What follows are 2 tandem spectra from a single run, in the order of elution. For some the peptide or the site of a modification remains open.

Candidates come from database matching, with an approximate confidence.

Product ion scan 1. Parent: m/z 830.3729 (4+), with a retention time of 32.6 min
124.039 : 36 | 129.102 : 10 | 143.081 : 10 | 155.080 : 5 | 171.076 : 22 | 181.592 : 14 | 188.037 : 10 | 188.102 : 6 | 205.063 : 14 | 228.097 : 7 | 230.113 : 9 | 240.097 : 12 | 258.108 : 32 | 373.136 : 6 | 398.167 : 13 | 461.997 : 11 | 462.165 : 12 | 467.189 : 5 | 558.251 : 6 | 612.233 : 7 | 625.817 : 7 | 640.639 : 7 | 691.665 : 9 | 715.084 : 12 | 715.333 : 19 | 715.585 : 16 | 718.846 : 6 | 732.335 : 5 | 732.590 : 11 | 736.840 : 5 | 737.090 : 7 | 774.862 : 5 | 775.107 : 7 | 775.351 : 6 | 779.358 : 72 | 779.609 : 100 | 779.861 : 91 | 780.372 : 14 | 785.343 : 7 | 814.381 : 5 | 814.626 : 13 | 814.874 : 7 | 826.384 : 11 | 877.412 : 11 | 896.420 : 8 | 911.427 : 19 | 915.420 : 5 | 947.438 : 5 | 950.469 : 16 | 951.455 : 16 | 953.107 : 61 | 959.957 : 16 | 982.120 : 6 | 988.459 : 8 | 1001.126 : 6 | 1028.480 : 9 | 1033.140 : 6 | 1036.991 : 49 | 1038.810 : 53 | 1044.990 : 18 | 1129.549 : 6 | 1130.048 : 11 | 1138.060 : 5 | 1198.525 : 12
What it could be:
1) GM(ox)P(ox)GSP(ox)GGP(ox)GSDGKPGPP(ox)GSQGESGRP(ox)GPP(ox)GPSGPR, long shot
Annotation:
124.039 : 36 (n/a) | 129.102 : 10 (n/a) | 143.081 : 10 (n/a) | 155.080 : 5 (n/a) | 171.076 : 22 (n/a) | 181.592 : 14 (n/a) | 188.037 : 10 (n/a) | 188.102 : 6 (n/a) | 205.063 : 14 (b2) | 228.097 : 7 (int(P(ox)GG)) | 230.113 : 9 (n/a) | 240.097 : 12 (int(P(ox)GS-H2O)) | 258.108 : 32 (int(P(ox)GS)) | 373.136 : 6 (int(P(ox)GSD)) | 398.167 : 13 (b5-CH4SO) | 461.997 : 11 (n/a) | 462.165 : 12 (b5) | 467.189 : 5 (n/a) | 558.251 : 6 (int(P(ox)GSDGK)) | 612.233 : 7 (n/a) | 625.817 : 7 (y13++) | 640.639 : 7 (n/a) | 691.665 : 9 (y22+++) | 715.084 : 12 (n/a) | 715.333 : 19 (n/a) | 715.585 : 16 (n/a) | 718.846 : 6 (y15++) | 732.335 : 5 (n/a) | 732.590 : 11 (n/a) | 736.840 : 5 (n/a) | 737.090 : 7 (n/a) | 774.862 : 5 (n/a) | 775.107 : 7 (n/a) | 775.351 : 6 (n/a) | 779.358 : 72 (y34++++) | 779.609 : 100 (y34++++ M+1) | 779.861 : 91 (y34++++ M+2) | 780.372 : 14 (n/a) | 785.343 : 7 (n/a) | 814.381 : 5 (n/a) | 814.626 : 13 (n/a) | 814.874 : 7 (n/a) | 826.384 : 11 (y17++) | 877.412 : 11 (y28+++) | 896.420 : 8 (y29+++) | 911.427 : 19 (y19++) | 915.420 : 5 (y30+++) | 947.438 : 5 (n/a) | 950.469 : 16 (y10) | 951.455 : 16 (n/a) | 953.107 : 61 (y31+++) | 959.957 : 16 (y20++) | 982.120 : 6 (y32+++) | 988.459 : 8 (y21++) | 1001.126 : 6 (y33+++) | 1028.480 : 9 (y22-NH3++) | 1033.140 : 6 (n/a) | 1036.991 : 49 (y22++) | 1038.810 : 53 (y34+++) | 1044.990 : 18 (n/a) | 1129.549 : 6 (y24++) | 1130.048 : 11 (y24++ M+1) | 1138.060 : 5 (n/a) | 1198.525 : 12 (n/a)

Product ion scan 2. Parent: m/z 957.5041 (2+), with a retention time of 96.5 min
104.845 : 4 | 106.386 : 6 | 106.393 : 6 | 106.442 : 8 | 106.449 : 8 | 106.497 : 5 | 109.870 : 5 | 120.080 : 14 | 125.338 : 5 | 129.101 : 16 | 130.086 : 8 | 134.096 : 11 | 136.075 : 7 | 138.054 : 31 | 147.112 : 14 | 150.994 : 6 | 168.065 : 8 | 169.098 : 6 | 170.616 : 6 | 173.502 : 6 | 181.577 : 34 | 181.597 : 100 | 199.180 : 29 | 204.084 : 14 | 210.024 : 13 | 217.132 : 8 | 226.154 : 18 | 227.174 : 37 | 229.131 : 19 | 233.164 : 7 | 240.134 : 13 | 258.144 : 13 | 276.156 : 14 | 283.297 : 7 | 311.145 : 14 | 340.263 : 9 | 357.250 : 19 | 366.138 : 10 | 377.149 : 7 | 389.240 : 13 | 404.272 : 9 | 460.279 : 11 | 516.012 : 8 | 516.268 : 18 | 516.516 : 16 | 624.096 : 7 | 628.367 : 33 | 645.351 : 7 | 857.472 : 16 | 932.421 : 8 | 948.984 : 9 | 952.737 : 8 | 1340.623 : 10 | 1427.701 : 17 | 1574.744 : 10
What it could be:
1) LLLFSD(-h2o)GNSQGATPAAIEK, toss-up
2) LLLFSDGNS(-h2o)QGATPAAIEK, long shot
3) LLLFS(-h2o)DGNSQGATPAAIEK, long shot
The site of the modification is ambiguous.
Annotation under the best match:
104.845 : 4 (n/a) | 106.386 : 6 (n/a) | 106.393 : 6 (n/a) | 106.442 : 8 (n/a) | 106.449 : 8 (n/a) | 106.497 : 5 (n/a) | 109.870 : 5 (n/a) | 120.080 : 14 (imm(F)) | 125.338 : 5 (n/a) | 129.101 : 16 (y1-H2O) | 130.086 : 8 (y1-NH3) | 134.096 : 11 (n/a) | 136.075 : 7 (n/a) | 138.054 : 31 (n/a) | 147.112 : 14 (y1) | 150.994 : 6 (n/a) | 168.065 : 8 (n/a) | 169.098 : 6 (n/a) | 170.616 : 6 (n/a) | 173.502 : 6 (n/a) | 181.577 : 34 (n/a) | 181.597 : 100 (n/a) | 199.180 : 29 (a2) | 204.084 : 14 (n/a) | 210.024 : 13 (n/a) | 217.132 : 8 (n/a) | 226.154 : 18 (n/a) | 227.174 : 37 (b2) | 229.131 : 19 (n/a) | 233.164 : 7 (n/a) | 240.134 : 13 (int(PAA)) | 258.144 : 13 (y2-H2O) | 276.156 : 14 (y2) | 283.297 : 7 (n/a) | 311.145 : 14 (n/a) | 340.263 : 9 (b3) | 357.250 : 19 (n/a) | 366.138 : 10 (n/a) | 377.149 : 7 (n/a) | 389.240 : 13 (y3) | 404.272 : 9 (n/a) | 460.279 : 11 (y4) | 516.012 : 8 (n/a) | 516.268 : 18 (n/a) | 516.516 : 16 (n/a) | 624.096 : 7 (n/a) | 628.367 : 33 (y6) | 645.351 : 7 (n/a) | 857.472 : 16 (y9) | 932.421 : 8 (n/a) | 948.984 : 9 (precursor-NH3++) | 952.737 : 8 (n/a) | 1340.623 : 10 (y14) | 1427.701 : 17 (y15) | 1574.744 : 10 (y16)

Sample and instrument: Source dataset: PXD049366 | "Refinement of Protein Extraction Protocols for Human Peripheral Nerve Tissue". Species of origin: Homo sapiens. Sample details: material: sural nerve tissue, fresh frozen; extract: RIPA buffer then 8 M urea, Bullet Blender; dose: 600 µg tissue. Digestion was done with trypsin. The instrument was Orbitrap Eclipse, and the fragmentation method was HCD.